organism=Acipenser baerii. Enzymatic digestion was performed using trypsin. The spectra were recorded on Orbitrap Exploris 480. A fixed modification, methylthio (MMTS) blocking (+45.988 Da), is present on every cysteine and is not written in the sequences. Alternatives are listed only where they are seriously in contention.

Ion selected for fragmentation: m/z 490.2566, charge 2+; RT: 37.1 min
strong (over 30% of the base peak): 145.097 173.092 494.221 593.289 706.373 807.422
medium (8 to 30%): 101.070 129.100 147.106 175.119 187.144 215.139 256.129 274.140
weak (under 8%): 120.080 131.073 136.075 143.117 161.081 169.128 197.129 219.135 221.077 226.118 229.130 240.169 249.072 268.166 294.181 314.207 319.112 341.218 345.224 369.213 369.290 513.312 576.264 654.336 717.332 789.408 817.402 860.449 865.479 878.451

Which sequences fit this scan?
TATIVCVAR
Certainty: 99%

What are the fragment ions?
m/z 175.119: y1 +R
m/z 345.224: y3 +VA
m/z 494.221: y4 +C
m/z 593.289: y5 +V
m/z 706.373: y6 +I
m/z 807.422: y7 +T
m/z 878.451: y8 +A
m/z 173.092: b2 +TA
m/z 274.140: b3 +T
m/z 229.130: y2-17
m/z 576.264: y5-17
m/z 789.408: y7-18
m/z 860.449: y8-18
m/z 256.129: b3-18
m/z 369.213: b4-18
m/z 145.097: a2
m/z 187.144: int TI-28
m/z 197.129: int TI-18
m/z 215.139: int TI
m/z 221.077: int VC-28
m/z 249.072: int VC
m/z 314.207: int TIV

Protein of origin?
Ig mu chain C region membrane-bound form (EOD39_17372, A0A444V3L0, Acipenser ruthenus), residues 145 to 153; number of other genes with the same peptide: 2.

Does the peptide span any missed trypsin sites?
Missed cleavages: none.

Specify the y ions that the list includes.
y1, y3, y4, y5, y6, y7 and y8.

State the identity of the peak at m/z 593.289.
m/z 593.289 is y5: the last 5 residues (VCVAR), charge 1+.